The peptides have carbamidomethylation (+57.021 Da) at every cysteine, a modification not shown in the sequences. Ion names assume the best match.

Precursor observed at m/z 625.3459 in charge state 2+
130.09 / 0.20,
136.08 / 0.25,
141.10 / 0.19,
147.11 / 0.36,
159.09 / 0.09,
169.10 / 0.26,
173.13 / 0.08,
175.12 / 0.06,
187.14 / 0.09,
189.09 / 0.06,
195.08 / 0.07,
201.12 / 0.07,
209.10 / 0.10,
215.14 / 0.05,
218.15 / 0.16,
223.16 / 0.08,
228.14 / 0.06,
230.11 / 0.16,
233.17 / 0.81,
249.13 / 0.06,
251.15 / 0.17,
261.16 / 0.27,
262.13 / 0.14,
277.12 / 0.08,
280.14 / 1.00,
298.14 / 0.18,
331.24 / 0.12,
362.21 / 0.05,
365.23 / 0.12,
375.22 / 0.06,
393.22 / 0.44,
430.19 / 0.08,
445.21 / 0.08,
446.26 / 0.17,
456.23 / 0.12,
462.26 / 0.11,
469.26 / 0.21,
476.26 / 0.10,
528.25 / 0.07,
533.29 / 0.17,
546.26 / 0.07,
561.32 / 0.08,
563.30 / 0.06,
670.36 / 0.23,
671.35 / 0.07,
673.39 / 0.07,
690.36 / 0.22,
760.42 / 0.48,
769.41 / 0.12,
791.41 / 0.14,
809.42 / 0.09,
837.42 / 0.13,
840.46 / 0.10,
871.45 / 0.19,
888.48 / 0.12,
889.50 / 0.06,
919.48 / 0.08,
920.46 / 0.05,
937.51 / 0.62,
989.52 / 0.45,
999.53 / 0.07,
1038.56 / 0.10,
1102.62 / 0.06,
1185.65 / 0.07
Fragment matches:
147.11,y1
218.15,y2
331.24,y3
446.26,y4
673.39,y6
760.42,y7
888.48,y8
989.52,y9
1102.62,y10
261.16,b2
362.21,b3
130.09,y1-NH3
201.12,y2-NH3
871.45,y8-NH3
233.17,a2
Putative peptide: FLTQSNIDIAK
ID confidence: 0.99
Modified residues: none; Formula: C56H92N14O18; Monoisotopic mass: 1248.6714 Da; Precursor mass error: +4.7 ppm; Matched intensity: 33%; Bond coverage: 9 of 10; Observed mass: 1248.677 Da; Order not fixed by the main ion series: N6-I7

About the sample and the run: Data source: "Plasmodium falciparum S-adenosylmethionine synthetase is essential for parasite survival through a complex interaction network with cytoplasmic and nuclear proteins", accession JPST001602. Conditions of this sample: organism: Plasmodium falciparum; strain: NF54; extract: streptavidin pull-down of biotinylated proteins; method: nanoLC-MS/MS Orbitrap Exploris 480 DDA positive mode. Protease for the digest: trypsin. The experiment used HCD for fragmentation.